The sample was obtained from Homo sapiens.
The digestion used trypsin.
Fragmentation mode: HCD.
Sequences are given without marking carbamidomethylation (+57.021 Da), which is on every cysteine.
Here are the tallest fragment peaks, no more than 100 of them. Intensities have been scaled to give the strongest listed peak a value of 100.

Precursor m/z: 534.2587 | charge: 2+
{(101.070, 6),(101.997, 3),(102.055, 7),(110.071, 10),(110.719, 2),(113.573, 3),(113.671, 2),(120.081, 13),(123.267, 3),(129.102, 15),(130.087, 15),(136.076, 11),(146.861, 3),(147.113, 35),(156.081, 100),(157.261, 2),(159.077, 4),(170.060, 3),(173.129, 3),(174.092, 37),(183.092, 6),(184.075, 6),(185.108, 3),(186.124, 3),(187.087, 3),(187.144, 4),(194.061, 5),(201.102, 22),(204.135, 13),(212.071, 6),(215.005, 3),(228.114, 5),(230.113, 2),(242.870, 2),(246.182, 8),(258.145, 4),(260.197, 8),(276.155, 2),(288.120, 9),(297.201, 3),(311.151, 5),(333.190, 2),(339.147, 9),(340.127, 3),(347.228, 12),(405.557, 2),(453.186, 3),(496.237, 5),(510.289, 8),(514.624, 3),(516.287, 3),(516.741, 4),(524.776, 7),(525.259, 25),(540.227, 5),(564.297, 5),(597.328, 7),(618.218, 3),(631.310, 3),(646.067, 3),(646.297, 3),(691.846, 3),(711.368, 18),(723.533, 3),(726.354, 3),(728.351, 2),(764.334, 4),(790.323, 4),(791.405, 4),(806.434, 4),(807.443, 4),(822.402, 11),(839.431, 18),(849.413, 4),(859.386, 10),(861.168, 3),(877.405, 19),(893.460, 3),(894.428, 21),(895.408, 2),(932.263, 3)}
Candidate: [Acetyl]-WQNSYSIK
Estimated confidence: 99%
Calculated mass: 1066.5084 Da
Intensity explained: 36%
Cleavages seen: 7 of 7
Precursor neutral mass: 1066.503 Da
Peaks accounted for:
- imm(Q), 101.070
- y1-H2O, 129.102
- y1-NH3, 130.087
- imm(Y), 136.076
- y1, 147.113
- a1, 201.102
- y2, 260.197
- b2-H2O, 339.147
- b2-NH3, 340.127
- y3, 347.228
- b3-H2O, 453.186
- y4, 510.289
- precursor-H2O++, 525.259
- b4-H2O, 540.227
- y5, 597.328
- y6, 711.368
- b6-H2O, 790.323
- y7-NH3, 822.402
- y7, 839.431